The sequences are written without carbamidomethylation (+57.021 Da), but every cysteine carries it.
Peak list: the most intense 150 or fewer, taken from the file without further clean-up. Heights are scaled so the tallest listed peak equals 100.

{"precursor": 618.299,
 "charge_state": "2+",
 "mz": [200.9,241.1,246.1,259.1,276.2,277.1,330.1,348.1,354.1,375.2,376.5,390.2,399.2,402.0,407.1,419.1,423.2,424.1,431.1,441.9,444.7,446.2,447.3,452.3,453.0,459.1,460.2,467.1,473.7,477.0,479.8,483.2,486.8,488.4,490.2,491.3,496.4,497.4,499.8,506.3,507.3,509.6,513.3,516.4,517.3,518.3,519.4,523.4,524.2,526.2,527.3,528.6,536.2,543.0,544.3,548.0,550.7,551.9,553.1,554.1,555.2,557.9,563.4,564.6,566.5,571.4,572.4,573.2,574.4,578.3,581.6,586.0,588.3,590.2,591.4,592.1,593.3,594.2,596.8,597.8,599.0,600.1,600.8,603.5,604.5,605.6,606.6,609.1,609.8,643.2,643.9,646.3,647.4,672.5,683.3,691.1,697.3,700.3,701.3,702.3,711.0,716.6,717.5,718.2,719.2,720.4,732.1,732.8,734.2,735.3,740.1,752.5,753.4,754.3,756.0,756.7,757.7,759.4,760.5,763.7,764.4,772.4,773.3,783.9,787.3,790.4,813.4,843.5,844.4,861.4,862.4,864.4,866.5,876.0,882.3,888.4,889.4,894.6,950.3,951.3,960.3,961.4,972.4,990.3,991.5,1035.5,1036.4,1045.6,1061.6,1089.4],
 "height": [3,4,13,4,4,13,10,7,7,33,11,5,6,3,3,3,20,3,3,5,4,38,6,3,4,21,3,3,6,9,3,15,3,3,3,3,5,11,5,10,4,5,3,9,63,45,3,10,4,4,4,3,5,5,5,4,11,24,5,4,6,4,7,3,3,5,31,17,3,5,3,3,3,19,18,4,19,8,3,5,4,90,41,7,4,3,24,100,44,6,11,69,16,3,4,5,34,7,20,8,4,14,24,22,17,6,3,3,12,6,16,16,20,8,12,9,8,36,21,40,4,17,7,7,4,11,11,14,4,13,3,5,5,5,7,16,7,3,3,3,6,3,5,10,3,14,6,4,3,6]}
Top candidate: EAFELEAAEAR (confidence 0.99)
Modified residues: none
Theoretical neutral mass: 1234.5830 Da
Bond coverage: 8 of 10
Protein's organism: Chlamydomonas reinhardtii
Neutral mass: 1234.583 Da
Order not shown by the fragments: E1-A2, A10-R11
Ion assignments:
246.1	y2
330.1	b3-H2O
348.1	b3
375.2	y3
446.2	y4
447.3	y4 isotope
459.1	b4-H2O
460.2	b4-H2O isotope
477.0	b4
517.3	y5
590.2	b5
609.1	precursor-H2O^2+
646.3	y6
647.4	y6 isotope
701.3	b6-H2O
702.3	b6-H2O isotope
759.4	y7
760.5	y7 isotope
772.4	b7-H2O
773.3	b7-H2O isotope
790.4	b7
843.5	b8-H2O
844.4	b8-H2O isotope
861.4	b8
862.4	b8 isotope
888.4	y8
889.4	y8 isotope
972.4	b9-H2O
990.3	b9
991.5	b9 isotope
1035.5	y9
1036.4	y9 isotope

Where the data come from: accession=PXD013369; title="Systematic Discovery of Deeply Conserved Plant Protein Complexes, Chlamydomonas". Taxonomy: Chlamydomonas reinhardtii. Sample conditions: run type: fraction series; strain: UTEX 2337 (cell wall-less); material: whole cells; extract: nuclear extract (CelLytic PN kit); method: size exclusion fractionation (BioSep-SEC-s4000), Orbitrap Fusion; fraction: 14. Protein cleavage by trypsin. Expect fragment mass errors of up to 0.5 m/z.